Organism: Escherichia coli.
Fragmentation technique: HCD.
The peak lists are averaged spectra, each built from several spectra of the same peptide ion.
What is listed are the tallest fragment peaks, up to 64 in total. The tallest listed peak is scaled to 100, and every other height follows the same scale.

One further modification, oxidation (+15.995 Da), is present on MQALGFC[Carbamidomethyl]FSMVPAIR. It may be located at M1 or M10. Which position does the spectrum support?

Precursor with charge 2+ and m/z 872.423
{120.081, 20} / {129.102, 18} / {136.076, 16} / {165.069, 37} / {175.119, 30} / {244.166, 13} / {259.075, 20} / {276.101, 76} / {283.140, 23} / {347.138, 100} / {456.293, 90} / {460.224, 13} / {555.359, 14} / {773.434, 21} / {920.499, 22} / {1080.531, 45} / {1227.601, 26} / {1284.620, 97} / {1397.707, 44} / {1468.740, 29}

The signal assigned to b2 at 276.101, b3 at 347.138 and y11 at 1284.620 is compatible with M1 and not with M10. Site assignment: M1 (M[Oxidation]QALGFC[Carbamidomethyl]FSMVPAIR).

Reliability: confident, 99%
Explained peaks: 347.14 -> b3, 1284.62 -> y11, 456.29 -> y4, 276.10 -> b2, 1080.53 -> y9, 1397.71 -> y12, 175.12 -> y1, 1468.74 -> y13, 1227.60 -> y10, 283.14 -> b3-CH4SO, 920.50 -> y8, 773.43 -> y7, 120.08 -> imm(F), 259.08 -> b2-NH3, 555.36 -> y5, 460.22 -> b4